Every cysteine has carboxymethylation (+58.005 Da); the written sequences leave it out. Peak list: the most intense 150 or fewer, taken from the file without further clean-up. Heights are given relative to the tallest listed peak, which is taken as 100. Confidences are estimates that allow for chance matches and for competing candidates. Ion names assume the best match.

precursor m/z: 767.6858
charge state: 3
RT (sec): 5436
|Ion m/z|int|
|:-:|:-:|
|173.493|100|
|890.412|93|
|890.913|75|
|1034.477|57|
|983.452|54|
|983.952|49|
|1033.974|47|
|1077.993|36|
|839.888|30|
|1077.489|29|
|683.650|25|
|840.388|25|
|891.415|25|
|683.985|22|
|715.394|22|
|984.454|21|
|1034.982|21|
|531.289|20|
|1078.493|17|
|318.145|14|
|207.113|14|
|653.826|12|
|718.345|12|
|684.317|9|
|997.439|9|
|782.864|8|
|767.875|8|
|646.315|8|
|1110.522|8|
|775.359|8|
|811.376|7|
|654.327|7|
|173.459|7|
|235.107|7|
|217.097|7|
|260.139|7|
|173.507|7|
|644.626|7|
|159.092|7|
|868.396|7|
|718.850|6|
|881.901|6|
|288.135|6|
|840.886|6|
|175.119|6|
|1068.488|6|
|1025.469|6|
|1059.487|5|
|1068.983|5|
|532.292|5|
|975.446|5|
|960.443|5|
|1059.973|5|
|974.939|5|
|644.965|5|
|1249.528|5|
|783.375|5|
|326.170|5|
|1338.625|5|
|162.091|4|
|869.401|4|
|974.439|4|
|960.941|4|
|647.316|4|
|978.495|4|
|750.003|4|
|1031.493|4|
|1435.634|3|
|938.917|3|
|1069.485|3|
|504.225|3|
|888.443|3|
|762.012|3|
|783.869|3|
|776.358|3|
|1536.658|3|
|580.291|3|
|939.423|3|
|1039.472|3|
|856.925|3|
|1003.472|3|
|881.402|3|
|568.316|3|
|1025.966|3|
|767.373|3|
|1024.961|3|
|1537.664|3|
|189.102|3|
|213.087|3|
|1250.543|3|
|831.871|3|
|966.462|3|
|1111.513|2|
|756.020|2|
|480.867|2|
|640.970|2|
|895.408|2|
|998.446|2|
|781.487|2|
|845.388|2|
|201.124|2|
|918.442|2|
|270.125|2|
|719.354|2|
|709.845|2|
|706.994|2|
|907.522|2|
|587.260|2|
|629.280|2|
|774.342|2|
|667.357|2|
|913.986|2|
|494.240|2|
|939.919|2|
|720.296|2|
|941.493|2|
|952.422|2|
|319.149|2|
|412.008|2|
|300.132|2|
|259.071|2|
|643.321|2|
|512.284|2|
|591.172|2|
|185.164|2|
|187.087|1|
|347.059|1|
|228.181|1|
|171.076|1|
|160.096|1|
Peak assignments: 175.119 is y1; 531.289 is y5; 646.315 is y6; 775.359 is y7; 888.443 is y8; 1003.472 is y9; 580.291 is y10 2+; 653.826 is y11 2+; 718.345 is y12 2+; 782.864 is y13 2+; 839.888 is y14 2+; 890.412 is y15 2+; 983.452 is y16 2+; 1033.974 is y17 2+; 1077.489 is y18 2+; 235.107 is b2; 881.402 is y15-H2O 2+; 881.901 is y15-NH3 2+; 974.439 is y16-H2O 2+; 1024.961 is y17-H2O 2+; 1025.469 is y17-NH3 2+; 1068.488 is y18-H2O 2+; 217.097 is b2-H2O; 318.145 is b3-H2O; 504.225 is b4-H2O; 720.296 is b6-NH3; 207.113 is a2; 762.012 is parent-NH3 3+; 260.139 is int. TW-CO; 270.125 is int. TW-H2O; 288.135 is int. TW; 159.092 is imm. W; 160.096 is imm. W isotope; 319.149 is b3-H2O isotope; 532.292 is y5 isotope; 647.316 is y6 isotope; 654.327 is y11 2+ isotope; 718.850 is y12 2+ isotope; 719.354 is y12 2+ 2nd isotope; 776.358 is y7 isotope; 840.388 is y14 2+ isotope; 840.886 is y14 2+ 2nd isotope; 890.913 is y15 2+ isotope; 891.415 is y15 2+ 2nd isotope; 974.939 is y16-H2O 2+ isotope; 975.446 is y16-H2O 2+ 2nd isotope; 983.952 is y16 2+ isotope; 984.454 is y16 2+ 2nd isotope; 1025.966 is y17-NH3 2+ isotope; 1034.477 is y17 2+ isotope; 1034.982 is y17 2+ 2nd isotope; 1068.983 is y18-H2O 2+ isotope; 1069.485 is y18-H2O 2+ 2nd isotope; 1077.993 is y18 2+ isotope; 1078.493 is y18 2+ 2nd isotope
Peptide candidates:
  FSTWTNEEFRDLEDGGLER, very strong, 99%
Mods: none | Molecular formula: C100H145N27O36 | Error: +0.4 ppm | Bonds covered: 15 of 18 | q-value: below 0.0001 | Measured neutral mass: 2300.036 Da | Order taken from the database: G15-E18

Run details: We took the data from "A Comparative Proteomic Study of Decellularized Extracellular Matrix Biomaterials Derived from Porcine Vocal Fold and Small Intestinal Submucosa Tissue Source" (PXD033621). The sample material stems from Sus scrofa. Experimental condition: material: vocal fold; treatment: decellularized. Proteins were cut into peptides with trypsin. Data acquired on Orbitrap Fusion.